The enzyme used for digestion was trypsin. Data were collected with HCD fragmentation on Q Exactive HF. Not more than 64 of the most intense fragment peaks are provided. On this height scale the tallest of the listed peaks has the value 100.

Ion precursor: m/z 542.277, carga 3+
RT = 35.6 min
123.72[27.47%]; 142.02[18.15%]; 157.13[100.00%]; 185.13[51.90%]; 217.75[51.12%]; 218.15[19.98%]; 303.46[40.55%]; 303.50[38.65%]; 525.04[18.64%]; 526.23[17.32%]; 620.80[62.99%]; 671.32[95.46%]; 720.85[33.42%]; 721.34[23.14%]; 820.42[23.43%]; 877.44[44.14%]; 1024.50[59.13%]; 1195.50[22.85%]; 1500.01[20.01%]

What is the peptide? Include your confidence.
ALVTSEFGTTRDEAK, secure

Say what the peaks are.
{"y2": 218.15, "y7": 820.42, "y8": 877.44, "y9": 1024.50, "y11^2": 620.80, "y12^2": 671.32, "y13^2": 720.85, "b2": 185.13, "a2": 157.13}

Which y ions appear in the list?
y2, y7, y8, y9, y11, y12 and y13.

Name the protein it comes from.
Inositol-1-monophosphatase (Dmel\CG9391, Q7KTW5), residues 160 to 174.

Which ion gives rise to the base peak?
Assignment for m/z 157.13: a2, i.e. the first 2 residues (AL), charge 1+, minus CO.

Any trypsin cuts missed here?
1 skipped, after R11.